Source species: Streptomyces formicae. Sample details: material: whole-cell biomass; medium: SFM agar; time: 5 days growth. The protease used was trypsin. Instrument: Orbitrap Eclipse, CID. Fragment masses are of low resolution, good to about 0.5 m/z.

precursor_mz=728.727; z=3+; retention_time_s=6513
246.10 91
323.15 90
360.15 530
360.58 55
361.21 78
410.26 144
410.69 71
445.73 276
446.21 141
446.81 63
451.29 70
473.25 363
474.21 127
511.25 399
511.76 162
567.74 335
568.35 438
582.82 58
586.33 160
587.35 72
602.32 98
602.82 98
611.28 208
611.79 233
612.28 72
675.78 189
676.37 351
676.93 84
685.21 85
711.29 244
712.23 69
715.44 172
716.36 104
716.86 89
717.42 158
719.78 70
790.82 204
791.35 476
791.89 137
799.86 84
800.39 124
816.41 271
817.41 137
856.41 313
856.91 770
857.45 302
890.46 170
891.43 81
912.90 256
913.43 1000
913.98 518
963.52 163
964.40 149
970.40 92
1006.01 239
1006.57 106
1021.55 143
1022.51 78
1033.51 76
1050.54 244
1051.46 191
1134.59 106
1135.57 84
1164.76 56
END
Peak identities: 246.10 [y2 +AR], 360.15 [y3 +N], 473.25 [y4 +L], 586.33 [y5 +L], 715.44 [y6 +E], 816.41 [y7 +T], 963.52 [y8 +F], 1050.54 [y9 +S], 582.82 [y10++ +L], 890.46 [b7], 1021.55 [b8 +M], 511.25 [b8++], 1134.59 [b9 +L], 567.74 [b9++], 611.79 [b10++ +S], 800.39 [b13++ +FTE], 856.91 [b14++ +L], 913.43 [b15++ +L], 1006.01 [b17++ +NA], 1033.51 [y9-NH3], 602.32 [b10-H2O++], 474.21 [y4 iso1], 587.35 [y5 iso1], 716.36 [y6 iso1], 817.41 [y7 iso1], 891.43 [b7 iso1], 1022.51 [b8 iso1], 1051.46 [y9 iso1], 1135.57 [b9 iso1]
Shortlist:
1. [TMTpro]-DTALGGAMLSFTELLNAR (confidence 99%)
Mods: a TMTpro tag on the N-terminus; Elemental formula: C89[13C]7H159N23[15N]2O30S; Calculated mass: 2183.1581 Da; Matched intensity: 52%; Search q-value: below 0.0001; Measured neutral mass: 2183.159 Da